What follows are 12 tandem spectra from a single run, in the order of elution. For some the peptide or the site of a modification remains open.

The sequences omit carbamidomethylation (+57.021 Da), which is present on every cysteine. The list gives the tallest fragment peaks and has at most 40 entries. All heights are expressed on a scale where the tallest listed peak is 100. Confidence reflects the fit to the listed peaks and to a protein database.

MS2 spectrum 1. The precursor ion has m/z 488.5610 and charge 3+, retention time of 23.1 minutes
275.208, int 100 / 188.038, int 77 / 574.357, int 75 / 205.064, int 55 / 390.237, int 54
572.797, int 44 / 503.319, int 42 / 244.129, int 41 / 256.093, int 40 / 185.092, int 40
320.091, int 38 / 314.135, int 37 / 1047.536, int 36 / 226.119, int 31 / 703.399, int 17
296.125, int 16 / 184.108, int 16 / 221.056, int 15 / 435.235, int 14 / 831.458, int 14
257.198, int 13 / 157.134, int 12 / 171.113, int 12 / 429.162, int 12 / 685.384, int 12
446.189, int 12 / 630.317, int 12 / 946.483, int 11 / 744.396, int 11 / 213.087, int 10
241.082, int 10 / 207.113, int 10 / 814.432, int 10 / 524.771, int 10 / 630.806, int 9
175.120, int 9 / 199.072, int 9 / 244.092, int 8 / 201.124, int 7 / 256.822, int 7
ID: no reliable match

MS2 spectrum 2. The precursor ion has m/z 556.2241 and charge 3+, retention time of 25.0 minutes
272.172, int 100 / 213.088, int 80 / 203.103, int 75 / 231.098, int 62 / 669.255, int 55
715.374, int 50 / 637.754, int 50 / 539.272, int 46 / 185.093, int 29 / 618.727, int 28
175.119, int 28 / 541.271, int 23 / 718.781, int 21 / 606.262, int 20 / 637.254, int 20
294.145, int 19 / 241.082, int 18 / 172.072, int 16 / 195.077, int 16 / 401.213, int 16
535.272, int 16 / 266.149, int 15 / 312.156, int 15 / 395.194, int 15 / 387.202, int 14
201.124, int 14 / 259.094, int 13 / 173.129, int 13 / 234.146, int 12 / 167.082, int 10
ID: ETVTAETDQECM(+15.99)SK with a sodium ion in place of a proton (+21.982 Da) (unlocalised)
ID confidence: 40%
Runners-up: anything else - 60%
Marked peaks:
  203.103 a2
  213.088 b2-H2O
  231.098 b2
  234.146 y2
  312.156 b3-H2O
  618.727 y10²⁺
  637.254 y11-CH4SO²⁺
  669.255 y11²⁺
  718.781 y12²⁺

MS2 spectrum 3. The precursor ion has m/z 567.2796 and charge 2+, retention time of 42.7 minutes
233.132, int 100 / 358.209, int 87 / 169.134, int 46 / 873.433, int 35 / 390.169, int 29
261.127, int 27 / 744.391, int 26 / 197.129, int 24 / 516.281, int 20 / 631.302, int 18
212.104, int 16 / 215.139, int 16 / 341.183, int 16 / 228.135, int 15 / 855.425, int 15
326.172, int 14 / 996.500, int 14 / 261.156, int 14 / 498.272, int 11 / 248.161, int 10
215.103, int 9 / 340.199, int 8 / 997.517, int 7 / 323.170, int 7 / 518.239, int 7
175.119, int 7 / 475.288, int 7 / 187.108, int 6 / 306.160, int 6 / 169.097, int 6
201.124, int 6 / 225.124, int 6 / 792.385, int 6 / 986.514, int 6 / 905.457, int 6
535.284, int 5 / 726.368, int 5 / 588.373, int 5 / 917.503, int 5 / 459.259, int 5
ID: no reliable match

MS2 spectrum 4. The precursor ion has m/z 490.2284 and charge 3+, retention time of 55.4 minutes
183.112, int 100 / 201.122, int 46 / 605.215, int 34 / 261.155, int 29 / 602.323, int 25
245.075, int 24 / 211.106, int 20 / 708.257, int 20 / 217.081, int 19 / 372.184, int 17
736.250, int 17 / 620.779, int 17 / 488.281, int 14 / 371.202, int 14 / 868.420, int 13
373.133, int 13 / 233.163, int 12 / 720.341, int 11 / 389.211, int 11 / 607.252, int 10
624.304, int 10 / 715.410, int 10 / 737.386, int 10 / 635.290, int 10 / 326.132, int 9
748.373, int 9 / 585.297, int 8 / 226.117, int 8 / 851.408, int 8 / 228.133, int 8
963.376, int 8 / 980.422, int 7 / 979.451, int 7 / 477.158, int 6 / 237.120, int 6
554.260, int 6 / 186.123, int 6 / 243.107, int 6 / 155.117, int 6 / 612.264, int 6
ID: EVDEQMLNVQNK, carrying a sodium ion in place of a proton (+21.982 Da) at an undetermined site
ID confidence: 90%
Marked peaks:
  201.122 a2
  211.106 b2-H2O
  228.133 internal LN
  243.107 internal QN
  261.155 y2
  326.132 b3-H2O
  371.202 y3-H2O
  372.184 y3-NH3
  389.211 y3
  477.158 b4-H2O
  488.281 y4
  554.260 y9-H2O²⁺
  585.297 y5-NH3
  602.323 y5
  605.215 b5-H2O
  612.264 y10-NH3²⁺
  620.779 y10²⁺
  715.410 y6
  736.250 b6-H2O
  963.376 b8-H2O

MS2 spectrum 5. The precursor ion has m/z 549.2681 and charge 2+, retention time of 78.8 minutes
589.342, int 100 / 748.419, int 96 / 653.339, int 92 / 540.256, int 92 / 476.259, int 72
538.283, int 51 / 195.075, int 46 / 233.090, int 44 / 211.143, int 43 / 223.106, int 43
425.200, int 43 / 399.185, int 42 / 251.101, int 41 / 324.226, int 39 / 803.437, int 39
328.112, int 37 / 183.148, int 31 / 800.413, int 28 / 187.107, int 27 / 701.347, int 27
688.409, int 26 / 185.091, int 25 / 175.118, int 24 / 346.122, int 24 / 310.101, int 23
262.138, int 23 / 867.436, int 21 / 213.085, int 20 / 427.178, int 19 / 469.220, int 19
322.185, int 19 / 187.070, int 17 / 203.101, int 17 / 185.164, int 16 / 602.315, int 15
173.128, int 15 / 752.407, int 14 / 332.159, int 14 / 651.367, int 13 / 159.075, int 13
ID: no peptide assigned

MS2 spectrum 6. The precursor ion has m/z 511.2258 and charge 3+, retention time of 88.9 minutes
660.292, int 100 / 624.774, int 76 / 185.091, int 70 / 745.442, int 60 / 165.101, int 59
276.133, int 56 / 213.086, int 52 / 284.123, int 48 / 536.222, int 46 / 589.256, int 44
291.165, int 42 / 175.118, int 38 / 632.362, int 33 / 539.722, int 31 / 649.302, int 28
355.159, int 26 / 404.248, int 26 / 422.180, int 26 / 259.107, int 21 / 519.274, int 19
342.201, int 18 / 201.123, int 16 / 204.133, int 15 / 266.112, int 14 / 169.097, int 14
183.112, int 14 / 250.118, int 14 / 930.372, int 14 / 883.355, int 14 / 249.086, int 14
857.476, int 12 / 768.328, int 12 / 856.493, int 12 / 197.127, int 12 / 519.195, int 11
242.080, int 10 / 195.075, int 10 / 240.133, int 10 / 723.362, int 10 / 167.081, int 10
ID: DPAAVM(+15.99)FEINACR with a sodium ion in place of a proton (+21.982 Da); the site is not settled
ID confidence: 40%
Runners-up: anything else - 60%
Marked peaks:
  169.097 internal PA
  175.118 y1
  185.091 a2
  195.075 b2-H2O
  213.086 b2
  240.133 internal PAA
  266.112 b3-H2O
  284.123 b3
  355.159 b4
  539.722 y8²⁺
  589.256 y9²⁺
  624.774 y10²⁺
  660.292 y11²⁺

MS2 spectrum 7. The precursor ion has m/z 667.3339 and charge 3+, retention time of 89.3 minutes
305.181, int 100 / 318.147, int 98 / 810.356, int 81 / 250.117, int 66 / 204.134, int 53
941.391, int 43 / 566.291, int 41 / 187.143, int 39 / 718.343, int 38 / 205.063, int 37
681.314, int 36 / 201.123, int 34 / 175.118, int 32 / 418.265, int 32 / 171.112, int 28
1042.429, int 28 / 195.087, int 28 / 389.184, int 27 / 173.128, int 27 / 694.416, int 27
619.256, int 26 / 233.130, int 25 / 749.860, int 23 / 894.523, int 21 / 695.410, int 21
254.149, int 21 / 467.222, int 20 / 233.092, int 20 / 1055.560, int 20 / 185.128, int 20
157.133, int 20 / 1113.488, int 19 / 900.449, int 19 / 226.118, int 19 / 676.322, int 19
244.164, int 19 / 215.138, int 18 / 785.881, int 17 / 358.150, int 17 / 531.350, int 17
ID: LAMIAFGGMM(+15.99)QHYLLTGK as its M+2 isotope
ID confidence: 50%
Runners-up: LAMIAFGGM(+15.99)MQHYLLTGK as its M+2 isotope - 30%; LAMIAFGGMM(+15.99)Q(+0.98)HYLLTGK as its M+1 isotope - 10%
Marked peaks (best match):
  157.133 a2
  185.128 b2
  201.123 y4-NH3²⁺
  204.134 y2
  305.181 y3
  418.265 y4
  531.350 y5
  676.322 y12²⁺
  694.416 y6
  749.860 y13²⁺

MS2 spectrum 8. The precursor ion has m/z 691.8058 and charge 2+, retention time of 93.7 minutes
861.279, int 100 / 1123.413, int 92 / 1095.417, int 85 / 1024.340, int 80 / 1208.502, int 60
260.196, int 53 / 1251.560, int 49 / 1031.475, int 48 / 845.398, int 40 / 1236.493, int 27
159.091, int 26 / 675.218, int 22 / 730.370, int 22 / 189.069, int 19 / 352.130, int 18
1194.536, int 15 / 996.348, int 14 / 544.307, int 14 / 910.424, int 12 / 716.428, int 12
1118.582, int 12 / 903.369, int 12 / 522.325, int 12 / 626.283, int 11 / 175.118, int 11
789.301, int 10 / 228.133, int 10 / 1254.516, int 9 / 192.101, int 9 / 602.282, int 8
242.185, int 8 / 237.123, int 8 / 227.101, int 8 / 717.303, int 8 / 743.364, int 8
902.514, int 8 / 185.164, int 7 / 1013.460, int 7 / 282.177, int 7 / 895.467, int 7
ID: MGYWDADYVIK, carrying a sodium ion in place of a proton (+21.982 Da) at an undetermined site
ID confidence: 90%
Marked peaks:
  159.091 imm. W
  189.069 b2
  242.185 y2-H2O
  260.196 y2
  352.130 b3
  522.325 y4
  626.283 y10²⁺
  675.218 b5
  845.398 y7
  861.279 b7
  996.348 a8
  1013.460 y8-H2O
  1024.340 b8
  1031.475 y8
  1095.417 a9
  1123.413 b9
  1194.536 y9
  1208.502 a10
  1236.493 b10
  1251.560 y10

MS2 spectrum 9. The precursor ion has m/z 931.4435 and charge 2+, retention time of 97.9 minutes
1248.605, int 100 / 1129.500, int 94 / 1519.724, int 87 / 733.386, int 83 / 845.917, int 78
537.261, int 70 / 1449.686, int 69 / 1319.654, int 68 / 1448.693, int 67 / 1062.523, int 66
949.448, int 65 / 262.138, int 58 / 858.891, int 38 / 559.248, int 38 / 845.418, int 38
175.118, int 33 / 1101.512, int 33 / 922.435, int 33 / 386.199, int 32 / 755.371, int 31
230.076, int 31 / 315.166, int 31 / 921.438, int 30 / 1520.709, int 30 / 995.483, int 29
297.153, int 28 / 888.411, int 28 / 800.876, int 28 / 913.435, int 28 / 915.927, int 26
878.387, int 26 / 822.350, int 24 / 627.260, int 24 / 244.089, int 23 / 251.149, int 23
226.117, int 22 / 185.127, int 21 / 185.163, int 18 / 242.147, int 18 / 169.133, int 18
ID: no confident match

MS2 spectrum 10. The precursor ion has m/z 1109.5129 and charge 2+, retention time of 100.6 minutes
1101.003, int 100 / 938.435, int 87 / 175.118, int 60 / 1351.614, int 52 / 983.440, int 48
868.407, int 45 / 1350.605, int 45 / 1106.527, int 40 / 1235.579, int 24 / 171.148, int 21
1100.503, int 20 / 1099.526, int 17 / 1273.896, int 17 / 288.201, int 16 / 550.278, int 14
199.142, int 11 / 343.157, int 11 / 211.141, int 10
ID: GGLDFLKDDENINSQPFMR with a sodium ion in place of a proton (+21.982 Da); the site is not settled
ID confidence: 40%
Runners-up: anything else - 60%
Marked peaks:
  175.118 y1
  343.157 b4
  550.278 y4
  868.407 b8
  938.435 y15²⁺
  983.440 b9
  1100.503 parent-H2O²⁺
  1101.003 parent-NH3²⁺
  1106.527 y9
  1235.579 y10
  1350.605 y11
  1351.614 y11+i

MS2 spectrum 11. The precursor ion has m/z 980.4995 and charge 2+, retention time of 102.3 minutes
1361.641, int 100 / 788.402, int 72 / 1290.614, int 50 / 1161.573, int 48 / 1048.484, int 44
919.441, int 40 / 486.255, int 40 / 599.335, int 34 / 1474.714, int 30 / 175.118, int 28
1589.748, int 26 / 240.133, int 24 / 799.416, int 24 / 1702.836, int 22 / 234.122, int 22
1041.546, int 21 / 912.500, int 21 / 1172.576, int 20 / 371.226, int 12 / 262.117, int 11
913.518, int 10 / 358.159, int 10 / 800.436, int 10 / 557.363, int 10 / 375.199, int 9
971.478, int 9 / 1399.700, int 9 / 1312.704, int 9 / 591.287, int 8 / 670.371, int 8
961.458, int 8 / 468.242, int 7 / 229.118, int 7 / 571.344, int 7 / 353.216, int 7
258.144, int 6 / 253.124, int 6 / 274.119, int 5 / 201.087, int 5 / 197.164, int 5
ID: no peptide assigned

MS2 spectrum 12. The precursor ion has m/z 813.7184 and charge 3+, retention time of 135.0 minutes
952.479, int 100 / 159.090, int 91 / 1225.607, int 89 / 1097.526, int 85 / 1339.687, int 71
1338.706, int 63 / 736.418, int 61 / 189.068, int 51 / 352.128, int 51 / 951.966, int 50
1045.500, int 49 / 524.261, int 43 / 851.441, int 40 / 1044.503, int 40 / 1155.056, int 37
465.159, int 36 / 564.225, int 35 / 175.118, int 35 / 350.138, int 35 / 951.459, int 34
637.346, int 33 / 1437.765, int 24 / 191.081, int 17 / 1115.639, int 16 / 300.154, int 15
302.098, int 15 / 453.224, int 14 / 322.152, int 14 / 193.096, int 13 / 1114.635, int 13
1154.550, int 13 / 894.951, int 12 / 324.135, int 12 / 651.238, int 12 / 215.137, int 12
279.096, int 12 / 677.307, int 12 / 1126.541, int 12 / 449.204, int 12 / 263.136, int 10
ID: not identified

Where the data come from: Peptides were produced with trypsin as the protease. The peptides were measured on Q Exactive.